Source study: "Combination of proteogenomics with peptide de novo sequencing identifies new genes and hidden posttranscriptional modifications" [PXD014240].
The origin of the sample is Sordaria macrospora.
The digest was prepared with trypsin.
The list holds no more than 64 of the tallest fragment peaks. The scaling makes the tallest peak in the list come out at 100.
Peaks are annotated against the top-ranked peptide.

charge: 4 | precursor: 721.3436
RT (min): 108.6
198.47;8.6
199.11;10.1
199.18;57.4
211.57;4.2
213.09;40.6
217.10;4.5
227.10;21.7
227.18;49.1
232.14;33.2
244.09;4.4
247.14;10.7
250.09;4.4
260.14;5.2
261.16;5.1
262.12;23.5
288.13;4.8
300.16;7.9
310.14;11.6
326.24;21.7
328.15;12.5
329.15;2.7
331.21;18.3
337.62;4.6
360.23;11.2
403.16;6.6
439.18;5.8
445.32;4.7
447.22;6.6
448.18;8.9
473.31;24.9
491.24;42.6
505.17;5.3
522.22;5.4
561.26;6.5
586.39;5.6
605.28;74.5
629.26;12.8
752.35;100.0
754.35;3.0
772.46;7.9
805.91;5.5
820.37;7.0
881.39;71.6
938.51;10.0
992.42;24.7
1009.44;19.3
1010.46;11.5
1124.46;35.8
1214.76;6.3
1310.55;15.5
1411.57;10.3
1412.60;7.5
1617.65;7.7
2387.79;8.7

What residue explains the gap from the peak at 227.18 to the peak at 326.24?
The interval measures 99.06 and matches valine (V), residue mass 99.07.

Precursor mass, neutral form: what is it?
By the relation M = (m/z − 1.00728) × 4, M is 2881.345 Da.

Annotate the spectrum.
199.11  int. PE-28
199.18  a2
213.09  int. PD
227.10  int. PE
227.18  b2
232.14  y2
244.09  int. DQ
247.14  int. VF
260.14  int. TW-28
261.16  int. FL
262.12  int. FN
288.13  int. TW
300.16  int. LGE
310.14  int. PDP
326.24  b3
328.15  int. PET
331.21  y3
360.23  int. IVF
403.16  int. TWD
439.18  int. PDPE
445.32  a4
473.31  b4
491.24  y4
586.39  b5
605.28  y5
629.26  int. PETWD
752.35  y6
772.46  b7
881.39  y7
992.42  y8-17
1009.44  y8
1124.46  y9
1310.55  y10

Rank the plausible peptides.
IIVFLGEFNPDPETWDQEFNC(cam)VGR
Estimated confidence: almost certain
Competing matches: none

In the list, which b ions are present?
b2, b3, b4, b5 and b7.

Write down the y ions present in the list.
y2, y3, y4, y5, y6, y7, y8, y9 and y10.

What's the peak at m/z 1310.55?
The signal at m/z 1310.55 corresponds to y10, namely the last 10 residues (WDQEFNCVGR), charge 1+.

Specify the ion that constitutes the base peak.
The identity of the m/z 752.35 peak is y6: the last 6 residues (FNCVGR), charge 1+.